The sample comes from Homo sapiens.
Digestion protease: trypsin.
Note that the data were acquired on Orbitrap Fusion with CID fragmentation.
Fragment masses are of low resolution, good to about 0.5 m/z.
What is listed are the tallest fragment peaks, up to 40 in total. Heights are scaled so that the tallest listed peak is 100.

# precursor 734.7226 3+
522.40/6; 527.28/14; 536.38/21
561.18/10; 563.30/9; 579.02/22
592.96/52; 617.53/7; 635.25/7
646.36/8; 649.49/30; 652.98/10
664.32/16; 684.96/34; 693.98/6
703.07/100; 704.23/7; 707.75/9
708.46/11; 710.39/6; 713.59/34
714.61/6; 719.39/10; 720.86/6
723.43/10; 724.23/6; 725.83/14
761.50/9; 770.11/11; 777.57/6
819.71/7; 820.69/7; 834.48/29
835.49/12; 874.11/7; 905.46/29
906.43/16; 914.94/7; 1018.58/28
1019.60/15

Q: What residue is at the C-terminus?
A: It is arginine (R).

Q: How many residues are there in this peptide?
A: Its length is 19 residues.

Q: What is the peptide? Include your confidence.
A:
1. (tmt)-GVM(ox)ISHSNIIAGITGMAER: 99%

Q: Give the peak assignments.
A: 592.96 (b9++), 713.59 (b12++), 684.96 (b11++), 649.49 (b10++), 834.48 (y8+), 905.46 (y9+), 1018.58 (y10+), 536.38 (b8++), 906.43 (y9+ 13C), 664.32 (y6+), 1019.60 (y10+ 13C), 770.11 (b13++ or y15-H2O++), 563.30 (y5+), 820.69 (b14++), 777.57 (y7+)

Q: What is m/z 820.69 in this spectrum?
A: The identity of the m/z 820.69 peak is b14++: the first 14 residues (GVMISHSNIIAGIT), charge 2+.

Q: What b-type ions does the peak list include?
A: b8, b9, b10, b11, b12 and b14.

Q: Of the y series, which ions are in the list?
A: y5, y6, y7, y8, y9 and y10.